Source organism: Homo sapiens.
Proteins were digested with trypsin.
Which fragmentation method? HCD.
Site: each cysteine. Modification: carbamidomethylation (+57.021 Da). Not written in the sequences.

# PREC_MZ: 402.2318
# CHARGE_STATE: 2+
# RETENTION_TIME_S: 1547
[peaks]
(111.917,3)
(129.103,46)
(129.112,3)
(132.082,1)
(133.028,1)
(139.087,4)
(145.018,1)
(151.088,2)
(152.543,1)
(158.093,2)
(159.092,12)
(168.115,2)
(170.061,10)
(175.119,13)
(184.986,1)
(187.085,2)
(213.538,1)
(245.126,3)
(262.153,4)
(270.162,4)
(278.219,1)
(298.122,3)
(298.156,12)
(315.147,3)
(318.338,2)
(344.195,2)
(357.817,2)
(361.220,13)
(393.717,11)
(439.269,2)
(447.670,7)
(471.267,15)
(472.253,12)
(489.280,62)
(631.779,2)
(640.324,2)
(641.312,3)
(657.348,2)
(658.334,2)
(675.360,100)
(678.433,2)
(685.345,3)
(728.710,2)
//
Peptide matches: {"KWQVSR": "confident, 99%"}
Elemental formula: C36H58N12O9
Calculated mass: 802.4450 Da
Error: +5.1 ppm
Explained intensity: 70%
Backbone bonds with an ion: 5 of 5
Taxon: Homo sapiens
Order not shown by the fragments: none
Fragment matches: y1-NH3 at 158.093 | W immonium at 159.092 | y1 at 175.119 | y2-NH3 at 245.126 | y2 at 262.153 | b2-NH3 at 298.156 | int. WQ at 315.147 | y3-NH3 at 344.195 | y3 at 361.220 | precursor-NH3++ at 393.717 | y4-H2O at 471.267 | y4-NH3 at 472.253 | y4 at 489.280 | y5-H2O at 657.348 | y5-NH3 at 658.334 | y5 at 675.360